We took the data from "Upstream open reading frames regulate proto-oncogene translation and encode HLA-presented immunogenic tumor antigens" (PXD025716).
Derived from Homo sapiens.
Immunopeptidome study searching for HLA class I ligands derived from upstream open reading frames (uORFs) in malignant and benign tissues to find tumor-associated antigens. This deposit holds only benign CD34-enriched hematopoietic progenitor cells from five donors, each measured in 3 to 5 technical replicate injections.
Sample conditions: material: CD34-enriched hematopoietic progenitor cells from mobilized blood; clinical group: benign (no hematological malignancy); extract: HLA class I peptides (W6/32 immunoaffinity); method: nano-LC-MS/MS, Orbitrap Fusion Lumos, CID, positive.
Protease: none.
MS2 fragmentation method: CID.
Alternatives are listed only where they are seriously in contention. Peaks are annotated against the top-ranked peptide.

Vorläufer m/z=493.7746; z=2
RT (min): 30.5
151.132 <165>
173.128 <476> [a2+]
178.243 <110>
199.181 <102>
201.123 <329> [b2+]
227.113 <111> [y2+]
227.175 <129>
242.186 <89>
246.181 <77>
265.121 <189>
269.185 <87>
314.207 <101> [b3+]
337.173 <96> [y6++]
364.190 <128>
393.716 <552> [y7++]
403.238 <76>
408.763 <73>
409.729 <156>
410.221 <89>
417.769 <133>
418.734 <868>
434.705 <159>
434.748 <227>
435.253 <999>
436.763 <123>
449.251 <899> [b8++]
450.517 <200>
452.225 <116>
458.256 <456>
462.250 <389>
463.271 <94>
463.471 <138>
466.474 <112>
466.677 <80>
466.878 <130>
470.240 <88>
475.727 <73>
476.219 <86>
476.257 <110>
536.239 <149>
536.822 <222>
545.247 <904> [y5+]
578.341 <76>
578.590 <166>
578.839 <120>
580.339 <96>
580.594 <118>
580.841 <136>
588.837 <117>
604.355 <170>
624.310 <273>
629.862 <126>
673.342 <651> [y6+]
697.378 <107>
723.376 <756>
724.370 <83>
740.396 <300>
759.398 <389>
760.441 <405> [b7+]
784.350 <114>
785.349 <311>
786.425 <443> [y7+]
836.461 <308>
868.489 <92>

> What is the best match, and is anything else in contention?
#1 SLIKGNFHA (secure)

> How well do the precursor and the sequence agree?
Theory gives m/z 493.7745; the error is then +0.1 ppm.

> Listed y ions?
y2, y5, y6 and y7.